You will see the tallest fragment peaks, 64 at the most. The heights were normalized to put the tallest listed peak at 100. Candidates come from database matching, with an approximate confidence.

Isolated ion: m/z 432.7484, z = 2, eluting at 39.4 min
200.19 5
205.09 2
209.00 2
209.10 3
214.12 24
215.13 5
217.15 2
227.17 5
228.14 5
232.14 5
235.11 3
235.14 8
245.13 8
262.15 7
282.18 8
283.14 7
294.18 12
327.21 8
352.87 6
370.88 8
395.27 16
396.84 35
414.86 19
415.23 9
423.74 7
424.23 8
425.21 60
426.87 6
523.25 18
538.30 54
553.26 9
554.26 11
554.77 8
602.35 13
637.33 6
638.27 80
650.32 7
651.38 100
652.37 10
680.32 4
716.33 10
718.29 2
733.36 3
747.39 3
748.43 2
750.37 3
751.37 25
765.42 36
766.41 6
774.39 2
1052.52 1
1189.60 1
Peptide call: VNILYSR
P(correct): 0.50
Lower-ranked matches: VNLIYSR 0.50
These differ only by I and L, which have the same mass.
Precursor neutral mass: 863.482 Da
Matched peaks, taking the likeliest candidate: 262.15: y2 +SR, 425.21: y3 +Y, 538.30: y4 +L, 651.38: y5 +I, 765.42: y6 +N, 214.12: b2 +VN, 245.13: y2-NH3, 423.74: parent-H2O++, 424.23: parent-NH3++, 228.14: int NI

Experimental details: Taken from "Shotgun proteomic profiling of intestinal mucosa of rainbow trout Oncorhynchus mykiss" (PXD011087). Sampled organism(s): Oncorhynchus mykiss. Conditions of this sample: material: posterior intestinal mucosa; treatment: Yersinia ruckeri biotype 2 (A7959-11) bath exposure; time: 3 days post exposure; extract: FASP tryptic digest. The sample was digested using trypsin. The instrument used was TripleTOF 5600.